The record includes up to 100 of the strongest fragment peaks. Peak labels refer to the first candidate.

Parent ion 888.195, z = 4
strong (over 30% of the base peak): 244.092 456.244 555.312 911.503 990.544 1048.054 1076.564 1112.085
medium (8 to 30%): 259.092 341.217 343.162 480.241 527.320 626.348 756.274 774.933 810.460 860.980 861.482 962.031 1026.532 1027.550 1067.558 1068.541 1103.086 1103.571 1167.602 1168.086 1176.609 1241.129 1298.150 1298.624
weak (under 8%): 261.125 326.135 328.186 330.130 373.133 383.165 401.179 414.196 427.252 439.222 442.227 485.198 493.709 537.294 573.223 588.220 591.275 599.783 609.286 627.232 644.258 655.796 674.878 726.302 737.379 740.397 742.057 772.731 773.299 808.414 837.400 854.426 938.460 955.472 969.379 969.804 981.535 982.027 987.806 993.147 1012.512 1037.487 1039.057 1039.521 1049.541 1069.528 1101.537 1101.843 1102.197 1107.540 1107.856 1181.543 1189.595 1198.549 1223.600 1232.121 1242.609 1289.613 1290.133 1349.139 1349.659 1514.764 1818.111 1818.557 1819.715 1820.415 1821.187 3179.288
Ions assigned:
mz,ion
1076.564,y21++
1112.085,y22++
990.544,y19++
911.503,y17++
1048.054,y20++
555.312,b5
244.092,internal QD
456.244,b4
1176.609,y23++
861.482,y16++ M+1
860.980,y16++
343.162,internal VQD
341.217,b3
962.031,y18++
1298.150,y25++
1067.558,y21-H2O++
626.348,b6
527.320,a5
1241.129,y24++
810.460,y15++
1167.602,y23-H2O++
1103.086,y22-H2O++
774.933,y14++
1103.571,y22-NH3++
1168.086,y23-NH3++
259.092,internal EE
480.241,y4
982.027,y19-NH3++
955.472,b9
1198.549,b11
1232.121,y24-H2O++
854.426,b8
373.133,internal NEE
674.878,y12++
609.286,y5
938.460,b9-NH3
330.130,internal EEA
981.535,y19-H2O++
837.400,b8-NH3
740.397,b7
591.275,y5-H2O
808.414,y7
442.227,internal VQDV
1181.543,b11-NH3
1039.521,y20-NH3++
1289.613,y25-NH3++
1069.528,b10
414.196,internal QDVA
401.179,internal ANNT
737.379,y6
537.294,b5-H2O
439.222,b4-NH3
1039.057,y20-H2O++
Shortlist:
* LVQDVANNTNEEAGDGTTTATVLARSIAKEGFEK	confident, 99%
Mods: none
Theoretical neutral mass: 3548.7594 Da
Backbone bonds with an ion: 23 of 33
Source protein: 60 kDa heat shock protein, mitochondrial (HSPD1, P10809)
Protein positions: 97-130
Protein's organism: Homo sapiens

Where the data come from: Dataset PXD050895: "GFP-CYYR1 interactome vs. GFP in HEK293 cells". The sample material stems from Homo sapiens. Conditions of this sample: strain: HEK293; material: cell lysate; extract: GFP-Trap affinity pull-down. Enzyme: trypsin. Acquisition details: instrument Q Exactive HF-X, fragmentation HCD.